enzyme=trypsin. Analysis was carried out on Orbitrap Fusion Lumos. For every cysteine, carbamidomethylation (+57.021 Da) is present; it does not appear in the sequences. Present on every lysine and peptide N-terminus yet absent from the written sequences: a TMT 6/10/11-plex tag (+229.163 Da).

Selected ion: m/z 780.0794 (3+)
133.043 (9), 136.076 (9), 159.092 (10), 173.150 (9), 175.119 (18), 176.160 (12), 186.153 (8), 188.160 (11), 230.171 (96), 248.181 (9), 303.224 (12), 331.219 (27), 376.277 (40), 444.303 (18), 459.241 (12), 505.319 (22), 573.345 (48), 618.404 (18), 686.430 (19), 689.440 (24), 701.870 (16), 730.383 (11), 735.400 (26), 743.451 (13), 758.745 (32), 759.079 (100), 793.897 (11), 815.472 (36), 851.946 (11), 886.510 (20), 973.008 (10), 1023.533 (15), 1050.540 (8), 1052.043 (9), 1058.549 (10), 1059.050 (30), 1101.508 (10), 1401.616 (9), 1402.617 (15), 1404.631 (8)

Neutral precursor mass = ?
2337.216 Da = 3 × (m/z − 1.00728).

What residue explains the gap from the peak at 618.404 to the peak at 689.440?
Gap 71.036: alanine (A), residue mass 71.037.

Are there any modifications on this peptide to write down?
Reportable modification: yes; oxidation on M10.

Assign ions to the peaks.
133.043 [imm(C(cam))], 230.171 [cleaved tag], 303.224 [a1], 331.219 [b1], 376.277 [y1], 444.303 [b2], 505.319 [y2], 573.345 [b3], 618.404 [y3], 686.430 [b4], 689.440 [y4], 758.745 [precursor-CH4SO 3+], 815.472 [b5], 886.510 [b6]

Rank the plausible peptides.
TLEIEACRGM(+15.99)NEALEK
Assignment confidence: 99%

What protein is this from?
Neurofilament light polypeptide (Nefl, P08551), residues 317 to 332.